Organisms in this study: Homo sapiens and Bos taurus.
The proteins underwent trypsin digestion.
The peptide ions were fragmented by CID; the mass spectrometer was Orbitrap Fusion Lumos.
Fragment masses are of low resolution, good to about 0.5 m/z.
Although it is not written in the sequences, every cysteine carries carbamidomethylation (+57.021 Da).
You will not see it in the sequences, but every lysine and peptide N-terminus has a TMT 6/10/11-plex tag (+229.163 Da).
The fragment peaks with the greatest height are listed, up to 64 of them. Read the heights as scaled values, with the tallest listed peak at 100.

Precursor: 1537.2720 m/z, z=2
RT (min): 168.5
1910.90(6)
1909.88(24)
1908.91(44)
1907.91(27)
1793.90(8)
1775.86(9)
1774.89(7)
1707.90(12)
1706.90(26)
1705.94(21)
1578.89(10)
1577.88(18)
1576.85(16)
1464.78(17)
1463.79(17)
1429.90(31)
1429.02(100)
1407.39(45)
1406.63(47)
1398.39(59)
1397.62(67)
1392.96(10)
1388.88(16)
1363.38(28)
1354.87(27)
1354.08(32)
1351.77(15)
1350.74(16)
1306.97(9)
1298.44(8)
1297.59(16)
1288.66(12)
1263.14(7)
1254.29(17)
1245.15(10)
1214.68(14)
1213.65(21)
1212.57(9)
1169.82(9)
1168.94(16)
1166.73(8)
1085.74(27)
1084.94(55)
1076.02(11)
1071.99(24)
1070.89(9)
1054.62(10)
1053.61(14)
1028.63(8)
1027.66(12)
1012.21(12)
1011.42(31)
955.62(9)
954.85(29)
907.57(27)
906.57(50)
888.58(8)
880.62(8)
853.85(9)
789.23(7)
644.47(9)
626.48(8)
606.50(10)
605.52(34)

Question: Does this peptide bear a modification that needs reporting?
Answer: The answer is no.

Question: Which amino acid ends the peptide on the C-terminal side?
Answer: Phenylalanine, written F.

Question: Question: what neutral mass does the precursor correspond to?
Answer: Applying (m/z − 1.00728) × 2 yields 3072.529 Da.

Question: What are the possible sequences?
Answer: {"LFDQFFGEHLLESDLFPASTSLSPF": "confident, 99%"}

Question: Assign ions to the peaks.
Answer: b16^2 or b7 1084.94; y9 906.57; b23^2 1406.63; b3 605.52; b15^2 1011.42; b14 1907.91; y9 13C 907.57; b12 13C 1706.90; b12 1705.94; b8 1213.65; b11 13C 1577.88; b10 1463.79; b10 13C 1464.78; b9 1350.74; b18^2 1168.94; b11 1576.85; b9 13C 1351.77; b8 13C 1214.68; y10 1053.61; b6 1027.66; b3 13C 606.50; y10 13C 1054.62; b13-NH3 1775.86; b5 880.62; b6 13C 1028.63; y11 1166.73; y9-H2O 888.58; b13-H2O 1774.89

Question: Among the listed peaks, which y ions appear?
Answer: y9, y10 and y11.

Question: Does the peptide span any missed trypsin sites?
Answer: No missed cleavages.

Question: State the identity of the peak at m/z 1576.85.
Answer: The peak at m/z 1576.85 is b11: the first 11 residues (LFDQFFGEHLL), charge 1+.

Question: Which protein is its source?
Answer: Alpha-crystallin B chain (CRYAB, P02510, Bos taurus), residues 23 to 47.